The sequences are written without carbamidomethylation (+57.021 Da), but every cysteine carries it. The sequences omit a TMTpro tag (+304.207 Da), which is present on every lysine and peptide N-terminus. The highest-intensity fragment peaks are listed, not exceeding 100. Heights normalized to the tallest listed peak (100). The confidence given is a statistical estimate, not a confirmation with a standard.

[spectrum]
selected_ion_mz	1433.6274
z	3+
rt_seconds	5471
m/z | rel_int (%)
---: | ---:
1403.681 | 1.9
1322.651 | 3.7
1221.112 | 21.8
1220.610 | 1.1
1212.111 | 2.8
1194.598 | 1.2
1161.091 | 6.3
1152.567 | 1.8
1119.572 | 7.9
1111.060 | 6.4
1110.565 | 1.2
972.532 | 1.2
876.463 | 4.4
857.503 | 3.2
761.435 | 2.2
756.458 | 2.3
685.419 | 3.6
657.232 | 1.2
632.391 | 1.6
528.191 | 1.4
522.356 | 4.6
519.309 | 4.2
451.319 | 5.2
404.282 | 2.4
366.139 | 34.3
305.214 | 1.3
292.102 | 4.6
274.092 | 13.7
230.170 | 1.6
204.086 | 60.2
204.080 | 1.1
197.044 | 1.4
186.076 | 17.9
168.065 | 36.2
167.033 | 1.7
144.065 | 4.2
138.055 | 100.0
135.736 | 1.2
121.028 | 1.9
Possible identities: no peptide assigned

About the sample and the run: The sample was prepared from Homo sapiens. The protease used was trypsin. The spectra come from Orbitrap Exploris 480, and fragmentation was by HCD.